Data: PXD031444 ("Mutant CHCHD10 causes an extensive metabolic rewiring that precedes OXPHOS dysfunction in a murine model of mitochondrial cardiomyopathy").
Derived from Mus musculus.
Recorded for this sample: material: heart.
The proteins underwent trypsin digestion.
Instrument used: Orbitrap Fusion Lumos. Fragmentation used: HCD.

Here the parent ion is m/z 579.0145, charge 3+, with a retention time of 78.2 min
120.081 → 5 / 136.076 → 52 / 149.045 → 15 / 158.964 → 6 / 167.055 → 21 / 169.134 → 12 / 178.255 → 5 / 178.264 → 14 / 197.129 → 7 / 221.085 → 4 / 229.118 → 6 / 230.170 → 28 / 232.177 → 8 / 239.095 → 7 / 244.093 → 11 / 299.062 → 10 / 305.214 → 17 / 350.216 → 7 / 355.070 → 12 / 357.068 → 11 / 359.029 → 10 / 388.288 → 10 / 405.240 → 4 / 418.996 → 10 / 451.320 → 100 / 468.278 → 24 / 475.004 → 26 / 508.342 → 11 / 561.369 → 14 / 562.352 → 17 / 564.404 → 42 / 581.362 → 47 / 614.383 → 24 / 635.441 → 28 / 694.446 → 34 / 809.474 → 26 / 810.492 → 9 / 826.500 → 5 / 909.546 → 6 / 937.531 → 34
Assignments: 451.320 [y_1], 564.404 [y_2], 635.441 [y_3], 468.278 [b_1], 581.362 [b_2], 694.446 [b_3], 809.474 [b_4], 937.531 [b_5], 229.118 [int(LD)], 244.093 [int(DQ)], 136.076 [imm. Y], 305.214 [cleaved tag]
Leading candidate: [TMTpro]-YLLDQYALK[TMTpro]
Confidence in the match: 99%
Competing matches: none close
Mods: a TMTpro tag on the N-terminus and a TMTpro tag on K9 | Intensity explained: 57% | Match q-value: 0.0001 | Taxon: Mus musculus | Order taken from the database: none